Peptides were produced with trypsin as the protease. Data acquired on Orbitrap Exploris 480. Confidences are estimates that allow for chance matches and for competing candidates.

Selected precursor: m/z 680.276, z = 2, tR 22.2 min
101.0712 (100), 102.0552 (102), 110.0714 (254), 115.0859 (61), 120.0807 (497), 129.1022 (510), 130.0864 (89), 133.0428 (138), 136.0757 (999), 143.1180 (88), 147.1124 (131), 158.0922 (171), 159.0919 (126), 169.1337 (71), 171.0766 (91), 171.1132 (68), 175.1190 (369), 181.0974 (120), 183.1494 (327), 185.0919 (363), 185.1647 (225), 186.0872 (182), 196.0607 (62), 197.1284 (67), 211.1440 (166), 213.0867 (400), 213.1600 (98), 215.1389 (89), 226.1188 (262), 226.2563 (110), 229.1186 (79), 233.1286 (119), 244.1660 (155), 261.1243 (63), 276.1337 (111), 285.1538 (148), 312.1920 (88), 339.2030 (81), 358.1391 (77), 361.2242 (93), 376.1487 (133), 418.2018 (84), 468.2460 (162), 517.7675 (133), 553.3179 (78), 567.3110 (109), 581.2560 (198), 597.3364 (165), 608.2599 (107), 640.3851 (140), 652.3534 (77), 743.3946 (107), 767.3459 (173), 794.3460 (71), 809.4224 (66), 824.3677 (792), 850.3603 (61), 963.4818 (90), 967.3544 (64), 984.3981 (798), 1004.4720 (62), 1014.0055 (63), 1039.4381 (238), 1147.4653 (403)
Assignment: DPYC(cam)GWYQDR
Est. probability: 99%
Competing matches: -
Mods: carbamidomethylation on C4; Calculated mass: 1358.5350 Da; Backbone bonds with an ion: 6 of 9; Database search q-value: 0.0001; Observed mass: 1358.537 Da
Matched peaks:
ion	m/z
y1	175.12
y3	418.20
y5	767.35
y6	824.37
y7	984.40
y8	1147.47
b2	213.09
b3	376.15
y1-NH3	158.09
b3-H2O	358.14
a2	185.09
internal-PY-CO	233.13
internal-PY	261.12
immonium Q	101.07
immonium C(cam)	133.04
immonium Y	136.08
immonium W	159.09